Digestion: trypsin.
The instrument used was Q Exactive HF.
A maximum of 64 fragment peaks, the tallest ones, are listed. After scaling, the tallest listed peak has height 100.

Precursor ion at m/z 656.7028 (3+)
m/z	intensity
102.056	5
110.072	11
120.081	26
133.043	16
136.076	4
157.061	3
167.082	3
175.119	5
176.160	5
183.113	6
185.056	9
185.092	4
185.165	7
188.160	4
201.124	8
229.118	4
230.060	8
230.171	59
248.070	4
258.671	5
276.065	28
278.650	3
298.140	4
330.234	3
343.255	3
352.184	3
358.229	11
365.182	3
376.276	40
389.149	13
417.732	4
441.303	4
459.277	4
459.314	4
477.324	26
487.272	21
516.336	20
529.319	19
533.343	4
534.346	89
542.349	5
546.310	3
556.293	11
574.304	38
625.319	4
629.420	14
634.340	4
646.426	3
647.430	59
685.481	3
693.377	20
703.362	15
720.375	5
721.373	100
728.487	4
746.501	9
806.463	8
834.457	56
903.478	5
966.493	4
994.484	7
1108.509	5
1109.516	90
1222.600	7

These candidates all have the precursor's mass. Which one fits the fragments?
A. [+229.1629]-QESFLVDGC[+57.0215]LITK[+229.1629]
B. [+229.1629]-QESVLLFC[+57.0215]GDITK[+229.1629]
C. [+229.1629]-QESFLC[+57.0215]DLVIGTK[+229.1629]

Best fit: C
How many b and y ions does each candidate match? 7 for A, 5 for B and 13 for C.

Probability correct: 99%
Labelled peaks: 721.373 is b4, 1109.516 is b7, 534.346 is y3, 647.430 is y4, 230.171 is tag ion, 834.457 is b5, 376.276 is y1, 574.304 is b3, 276.065 is internal C[+57.0215]D, 477.324 is y2, 120.081 is Imm-F, 487.272 is b2, 693.377 is a4, 516.336 is y3-H2O, 133.043 is Imm-C(cam), 703.362 is b4-H2O, 629.420 is y4-H2O, 389.149 is internal LC[+57.0215]D, 556.293 is b3-H2O, 358.229 is b1, 746.501 is y5, 201.124 is internal DL-CO, 806.463 is a5, 1222.600 is b8, 994.484 is b6, 258.671 is y3-H2O++, 102.056 is Imm-E, 248.070 is internal C[+57.0215]D-CO, 459.314 is y2-H2O, 229.118 is internal DL, 728.487 is y5-H2O, 966.493 is a6, 459.277 is a2, 330.234 is a1, 546.310 is a3